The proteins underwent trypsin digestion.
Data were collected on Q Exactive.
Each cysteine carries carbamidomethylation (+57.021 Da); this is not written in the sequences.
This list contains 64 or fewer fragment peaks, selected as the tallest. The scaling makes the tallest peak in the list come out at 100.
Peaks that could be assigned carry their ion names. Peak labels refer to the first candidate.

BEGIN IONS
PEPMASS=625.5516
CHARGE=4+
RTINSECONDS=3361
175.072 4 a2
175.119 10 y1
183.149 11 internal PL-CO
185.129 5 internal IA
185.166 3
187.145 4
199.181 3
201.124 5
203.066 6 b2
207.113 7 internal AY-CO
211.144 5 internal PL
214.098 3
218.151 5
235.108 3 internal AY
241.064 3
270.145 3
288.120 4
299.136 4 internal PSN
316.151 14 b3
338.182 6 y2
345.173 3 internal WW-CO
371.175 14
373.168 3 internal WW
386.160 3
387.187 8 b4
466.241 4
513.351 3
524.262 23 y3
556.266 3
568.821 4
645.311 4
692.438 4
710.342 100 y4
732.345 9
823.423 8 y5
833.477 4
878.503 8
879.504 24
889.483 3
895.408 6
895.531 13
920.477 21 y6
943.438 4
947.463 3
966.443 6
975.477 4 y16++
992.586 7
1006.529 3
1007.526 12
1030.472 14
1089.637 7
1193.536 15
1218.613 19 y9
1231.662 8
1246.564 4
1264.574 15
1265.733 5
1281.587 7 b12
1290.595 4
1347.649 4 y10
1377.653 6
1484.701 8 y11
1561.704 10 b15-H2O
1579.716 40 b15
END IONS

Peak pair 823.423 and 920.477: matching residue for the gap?
Observed difference: 97.054. Matching residue: proline (P). Residue mass: 97.053.

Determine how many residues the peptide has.
21 residues in total.

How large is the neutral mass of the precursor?
2498.177 Da. Working: subtract the proton mass 1.00728 from the m/z, then multiply by 4.

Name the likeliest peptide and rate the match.
1. SDIAYSAAVHHEPSNPLWWYR 99%

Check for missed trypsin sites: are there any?
None.

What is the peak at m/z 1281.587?
m/z: 1281.587 | Ion: b12 | Description: the first 12 residues (SDIAYSAAVHHE), charge 1+

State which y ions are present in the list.
y1, y2, y3, y4, y5, y6, y9, y10, y11 and y16.